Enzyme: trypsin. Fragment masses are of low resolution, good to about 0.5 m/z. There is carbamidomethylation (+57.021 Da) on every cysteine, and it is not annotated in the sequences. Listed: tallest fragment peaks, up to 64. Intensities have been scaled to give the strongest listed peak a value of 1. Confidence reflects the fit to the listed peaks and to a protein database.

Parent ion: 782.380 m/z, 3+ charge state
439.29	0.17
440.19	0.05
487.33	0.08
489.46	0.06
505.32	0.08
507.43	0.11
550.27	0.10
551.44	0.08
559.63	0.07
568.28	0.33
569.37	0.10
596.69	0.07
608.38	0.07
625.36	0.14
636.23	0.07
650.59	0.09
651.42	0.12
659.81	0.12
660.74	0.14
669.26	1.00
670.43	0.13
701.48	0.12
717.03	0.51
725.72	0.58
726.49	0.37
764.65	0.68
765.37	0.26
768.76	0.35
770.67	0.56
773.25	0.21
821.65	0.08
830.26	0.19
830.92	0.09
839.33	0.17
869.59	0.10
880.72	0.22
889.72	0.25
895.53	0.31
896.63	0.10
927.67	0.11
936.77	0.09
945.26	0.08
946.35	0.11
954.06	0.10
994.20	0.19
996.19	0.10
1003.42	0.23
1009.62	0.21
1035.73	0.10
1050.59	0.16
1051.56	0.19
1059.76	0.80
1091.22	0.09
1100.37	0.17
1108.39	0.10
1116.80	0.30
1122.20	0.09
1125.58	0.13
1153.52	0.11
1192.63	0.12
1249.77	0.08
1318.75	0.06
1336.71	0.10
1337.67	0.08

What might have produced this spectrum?
INLNLHQEDDGSNILTEYEK, 99%

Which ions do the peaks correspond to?
439.29: y3
568.28: y4
669.26: y5
895.53: y7
1009.62: y8
505.32: y8²⁺
1153.52: y10
1059.76: y18²⁺
1116.80: y19²⁺
1192.63: b10
596.69: b10²⁺
1249.77: b11
625.36: b11²⁺
1336.71: b12
725.72: b13²⁺
954.06: b17²⁺
1035.73: b18²⁺
1100.37: b19²⁺
765.37: y6-NH3
1318.75: b12-H2O
659.81: b12-H2O²⁺
717.03: b13-H2O²⁺
1091.22: b19-H2O²⁺
550.27: y4-H2O or b5-H2O
889.72: b16²⁺ or y15²⁺
440.19: y3 iso1
569.37: y4 iso1
670.43: y5 iso1
896.63: y7 iso1
1337.67: b12 iso1

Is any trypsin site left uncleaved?
There are none.